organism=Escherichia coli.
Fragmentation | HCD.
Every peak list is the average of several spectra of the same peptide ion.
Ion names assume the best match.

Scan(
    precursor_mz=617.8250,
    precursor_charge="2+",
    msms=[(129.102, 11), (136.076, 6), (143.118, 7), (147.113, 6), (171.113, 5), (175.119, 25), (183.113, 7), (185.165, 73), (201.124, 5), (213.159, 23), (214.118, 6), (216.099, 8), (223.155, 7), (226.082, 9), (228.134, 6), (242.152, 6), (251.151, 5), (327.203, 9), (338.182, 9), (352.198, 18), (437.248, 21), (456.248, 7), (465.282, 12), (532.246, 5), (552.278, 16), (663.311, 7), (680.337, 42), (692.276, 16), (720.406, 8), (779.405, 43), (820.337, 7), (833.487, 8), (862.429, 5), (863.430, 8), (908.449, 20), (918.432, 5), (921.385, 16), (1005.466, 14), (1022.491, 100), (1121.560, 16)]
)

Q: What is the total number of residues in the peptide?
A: Its length is 10 residues.

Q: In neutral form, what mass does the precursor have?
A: Multiplying (m/z − 1.00728) by 2 gives a neutral mass of 1233.635 Da.

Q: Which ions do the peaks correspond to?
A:
175.119 → y1 +R
338.182 → y2 +Y
437.248 → y3 +V
552.278 → y4 +D
680.337 → y5 +Q
779.405 → y6 +V
908.449 → y7 +E
1022.491 → y8 +N
1121.560 → y9 +V
213.159 → b2 +IV
327.203 → b3 +N
456.248 → b4 +E
663.311 → y5-17
1005.466 → y8-17
185.165 → a2
214.118 → int VN
228.134 → int VQ
136.076 → Y immonium

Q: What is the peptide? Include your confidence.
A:
* IVNEVQDVYR, 0.99